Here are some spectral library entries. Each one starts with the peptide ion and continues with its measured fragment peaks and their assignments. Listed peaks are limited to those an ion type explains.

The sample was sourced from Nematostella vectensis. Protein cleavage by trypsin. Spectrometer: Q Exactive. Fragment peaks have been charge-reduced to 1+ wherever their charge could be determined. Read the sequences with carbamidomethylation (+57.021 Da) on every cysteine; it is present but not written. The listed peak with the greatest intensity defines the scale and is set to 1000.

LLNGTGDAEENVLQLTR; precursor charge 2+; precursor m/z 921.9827
mz:175.119, height:181, label:y1
mz:199.181, height:441, label:a2
mz:227.175, height:268, label:b2
mz:242.150, height:665, label:int(LQ)
mz:276.166, height:309, label:y2
mz:389.251, height:287, label:y3
mz:517.309, height:310, label:y4
mz:630.393, height:642, label:y5
mz:972.549, height:429, label:y8
mz:1101.587, height:498, label:y9
mz:1172.623, height:688, label:y10
mz:1287.641, height:376, label:y11
mz:1344.683, height:1000, label:y12
mz:1445.725, height:208, label:y13
mz:1484.745, height:277, label:y14-H2O
mz:1502.737, height:494, label:y14
mz:1599.761, height:185, label:y15-NH3
mz:1616.797, height:155, label:y15
Match probability: 0.99

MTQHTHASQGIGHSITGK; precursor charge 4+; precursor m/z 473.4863
mz:147.113, height:346, label:y1
mz:201.124, height:171, label:y4-NH3++
mz:204.135, height:202, label:y2
mz:205.100, height:200, label:a2
mz:233.095, height:186, label:b2
mz:239.114, height:180, label:int(HT)
mz:305.181, height:519, label:y3
mz:321.682, height:408, label:y6++
mz:505.297, height:508, label:y5
mz:540.239, height:349, label:b10++
mz:553.614, height:138, label:y16+++
mz:646.833, height:180, label:y13++
mz:699.375, height:972, label:y7
mz:869.476, height:166, label:y9
mz:1530.779, height:605, label:y15
mz:1640.829, height:363, label:y16-H2O
mz:1759.885, height:1000, label:y17
Match probability: 0.99

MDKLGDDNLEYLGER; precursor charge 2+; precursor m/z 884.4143
mz:136.075, height:80, label:imm. Y
mz:175.119, height:240, label:y1
mz:244.129, height:217, label:int(DK)
mz:357.160, height:48, label:b3-H2O
mz:361.182, height:126, label:y3
mz:375.170, height:111, label:b3
mz:414.236, height:122, label:int(DKLG)
mz:470.243, height:120, label:b4-H2O
mz:474.266, height:112, label:y4
mz:488.256, height:237, label:b4
mz:637.331, height:147, label:y5
mz:766.370, height:80, label:y6
mz:879.460, height:33, label:y7
mz:993.493, height:121, label:y8
mz:1108.532, height:226, label:y9
mz:1223.561, height:87, label:y10
mz:1280.573, height:1000, label:y11
mz:1393.664, height:543, label:y12
mz:1521.750, height:260, label:y13
mz:1767.821, height:882, label:prec
Match probability: 0.99

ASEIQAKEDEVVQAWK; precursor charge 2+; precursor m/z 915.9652
mz:129.103, height:686, label:y1-H2O
mz:130.086, height:340, label:y1-NH3
mz:147.113, height:559, label:y1
mz:159.091, height:938, label:imm. W
mz:270.108, height:771, label:b3-H2O
mz:288.119, height:961, label:b3
mz:333.190, height:1000, label:y2
mz:401.200, height:483, label:b4
mz:404.228, height:611, label:y3
mz:515.261, height:251, label:y4-NH3
mz:532.286, height:297, label:y4
mz:631.352, height:298, label:y5
mz:974.482, height:338, label:y8
mz:1103.537, height:413, label:y9
mz:1231.605, height:353, label:y10
mz:1302.651, height:900, label:y11
mz:1543.803, height:275, label:y13
Match probability: 0.99